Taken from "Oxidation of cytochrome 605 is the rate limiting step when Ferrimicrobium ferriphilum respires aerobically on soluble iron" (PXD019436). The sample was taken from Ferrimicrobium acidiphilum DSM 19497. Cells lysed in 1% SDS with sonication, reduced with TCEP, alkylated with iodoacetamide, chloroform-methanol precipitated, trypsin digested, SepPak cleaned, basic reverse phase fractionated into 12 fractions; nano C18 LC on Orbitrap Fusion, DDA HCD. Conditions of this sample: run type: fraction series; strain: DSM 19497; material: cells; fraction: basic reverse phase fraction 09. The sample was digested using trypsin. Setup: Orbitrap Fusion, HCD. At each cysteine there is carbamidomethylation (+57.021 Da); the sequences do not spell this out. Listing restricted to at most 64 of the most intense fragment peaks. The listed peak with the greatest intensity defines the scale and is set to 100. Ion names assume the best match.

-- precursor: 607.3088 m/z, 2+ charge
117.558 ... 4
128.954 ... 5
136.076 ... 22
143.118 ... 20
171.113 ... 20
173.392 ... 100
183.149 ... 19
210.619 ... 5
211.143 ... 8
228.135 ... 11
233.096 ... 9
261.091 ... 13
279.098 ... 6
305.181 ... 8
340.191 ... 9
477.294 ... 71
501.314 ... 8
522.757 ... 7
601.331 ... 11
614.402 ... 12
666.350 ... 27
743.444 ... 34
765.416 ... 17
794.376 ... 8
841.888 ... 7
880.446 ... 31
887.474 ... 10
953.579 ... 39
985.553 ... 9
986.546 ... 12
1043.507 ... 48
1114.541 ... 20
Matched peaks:
m/z 305.181: y3+
m/z 666.350: y6+
m/z 765.416: y7+
m/z 880.446: y8+
m/z 1043.507: y9+
m/z 1114.541: y10+
m/z 171.113: b2+
m/z 143.118: a2+
m/z 136.076: imm(Y)
Likeliest peptide: VAYDVFDVTGK [0.99]
Modifications: none
Calculated monoisotopic mass: 1212.6027 Da
Precursor error: +0.3 ppm
Cleavages seen: 6 of 10
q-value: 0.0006
Protein's organism: Ferrimicrobium acidiphilum
Neutral mass: 1212.603 Da
Order not shown by the fragments: F6-V8, T9-K11